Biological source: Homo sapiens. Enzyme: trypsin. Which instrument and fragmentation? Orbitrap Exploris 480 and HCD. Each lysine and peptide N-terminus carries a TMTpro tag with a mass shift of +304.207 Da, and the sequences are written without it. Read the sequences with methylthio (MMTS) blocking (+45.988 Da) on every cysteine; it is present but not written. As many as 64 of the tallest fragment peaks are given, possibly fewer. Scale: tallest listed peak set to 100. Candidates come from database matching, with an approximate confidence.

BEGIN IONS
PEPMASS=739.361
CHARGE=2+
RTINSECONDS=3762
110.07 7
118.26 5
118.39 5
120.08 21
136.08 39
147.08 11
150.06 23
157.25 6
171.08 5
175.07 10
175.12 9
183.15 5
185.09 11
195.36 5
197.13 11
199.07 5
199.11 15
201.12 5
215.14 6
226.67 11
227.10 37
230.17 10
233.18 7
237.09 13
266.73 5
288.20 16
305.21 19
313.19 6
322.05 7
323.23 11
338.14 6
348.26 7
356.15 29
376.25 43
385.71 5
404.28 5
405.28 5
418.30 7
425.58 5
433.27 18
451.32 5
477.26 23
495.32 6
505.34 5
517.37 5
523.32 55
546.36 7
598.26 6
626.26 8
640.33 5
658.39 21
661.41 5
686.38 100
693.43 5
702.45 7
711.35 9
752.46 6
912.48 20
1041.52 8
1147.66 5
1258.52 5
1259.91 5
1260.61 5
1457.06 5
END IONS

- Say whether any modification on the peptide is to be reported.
  Nope.

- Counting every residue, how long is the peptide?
  Residues: 10.

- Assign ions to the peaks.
  150.06 y1 +M, 237.09 y2 +S, 376.25 b1 +A, 523.32 b2 +F, 686.38 b3 +Y, 912.48 b5 +PE, 1041.52 b6 +E, 348.26 a1, 495.32 a2, 658.39 a3, 147.08 int SS-28, 175.07 int SS, 199.11 int PE-28, 201.12 int IS, 227.10 int PE, 338.14 int PEE-18, 356.15 int PEE, 120.08 imm(F), 136.08 imm(Y), 305.21 tag ion

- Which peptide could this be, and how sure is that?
  AFYPEEISSM (99%)

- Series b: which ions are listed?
  b1, b2, b3, b5 and b6.

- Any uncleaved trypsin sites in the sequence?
  No missed cleavages.

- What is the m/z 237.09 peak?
  That's y2 at m/z 237.09, in other words the last 2 residues (SM), charge 1+.

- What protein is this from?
  Heat shock 70 kDa protein 1-like (HSPA1L, P34931), residues 115 to 124; it is shared, with other genes numbering 1.